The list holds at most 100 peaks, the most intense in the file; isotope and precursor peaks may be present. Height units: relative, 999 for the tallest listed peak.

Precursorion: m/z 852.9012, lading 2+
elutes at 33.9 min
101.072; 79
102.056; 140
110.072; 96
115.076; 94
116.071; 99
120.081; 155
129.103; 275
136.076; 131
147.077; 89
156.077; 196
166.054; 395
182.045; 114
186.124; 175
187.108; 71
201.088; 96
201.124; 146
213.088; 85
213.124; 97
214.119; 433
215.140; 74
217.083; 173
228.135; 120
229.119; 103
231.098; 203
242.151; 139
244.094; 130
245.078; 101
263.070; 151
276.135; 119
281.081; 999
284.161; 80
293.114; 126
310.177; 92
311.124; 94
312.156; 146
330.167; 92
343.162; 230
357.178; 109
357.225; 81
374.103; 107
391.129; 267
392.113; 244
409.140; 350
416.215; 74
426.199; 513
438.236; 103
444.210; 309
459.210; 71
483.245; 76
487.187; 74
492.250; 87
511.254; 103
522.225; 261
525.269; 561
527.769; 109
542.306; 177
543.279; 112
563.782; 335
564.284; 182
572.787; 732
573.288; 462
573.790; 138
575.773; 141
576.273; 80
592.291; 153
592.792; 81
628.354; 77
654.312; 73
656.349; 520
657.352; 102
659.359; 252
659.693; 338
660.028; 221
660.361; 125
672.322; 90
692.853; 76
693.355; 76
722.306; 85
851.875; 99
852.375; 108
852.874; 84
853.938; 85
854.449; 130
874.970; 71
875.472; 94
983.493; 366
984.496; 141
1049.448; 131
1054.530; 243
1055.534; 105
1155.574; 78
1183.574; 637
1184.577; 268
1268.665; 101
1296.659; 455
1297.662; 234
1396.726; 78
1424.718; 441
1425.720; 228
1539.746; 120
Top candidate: RSLGQNPTEAELQDM(+15.99)
P(correct): 0.99
Calculated mass: 1703.7785 Da
Error: +5.5 ppm
Precursor neutral mass: 1703.788 Da
Identified fragments: 166.05 is y_1 +M(+15.99); 281.08 is y_2 +D; 409.14 is y_3 +Q; 522.23 is y_4 +L; 722.31 is y_6 +AE; 1049.45 is y_9 +PTE; 357.23 is b_3 +RSL; 542.31 is b_5 +GQ; 656.35 is b_6 +N; 983.49 is b_9 +PTE; 492.25 is b_9++; 1054.53 is b_10 +A; 527.77 is b_10++; 1183.57 is b_11 +E; 592.29 is b_11++; 1296.66 is b_12 +L; 1424.72 is b_13 +Q; 1539.75 is b_14 +D; 217.08 is y_2-CH4SO; 263.07 is y_2-H2O; 391.13 is y_3-H2O; 392.11 is y_3-NH3; 483.25 is b_9-H2O++; 628.35 is a_6; 1155.57 is a_11; 1268.67 is a_12; 1396.73 is a_13; 201.09 is int(EA); 201.12 is int(SL); 213.09 is int(TE-H2O); 231.10 is int(TE); 242.15 is int(LQ); 244.09 is int(QD); 357.18 is int(LQD); 101.07 is imm Q; 102.06 is imm E; 592.79 is b_11++ isotope; 657.35 is b_6 isotope; 984.50 is b_9 isotope; 1055.53 is b_10 isotope; 1184.58 is b_11 isotope; 1297.66 is b_12 isotope; 1425.72 is b_13 isotope

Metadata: Material from Mus musculus was analysed. Experimental condition: material: brain; strain: C57BL/KS; genotype: Lepr db/+; health: lean control; time: age 15 weeks. Enzyme field: none; sample not digested. These are HCD spectra.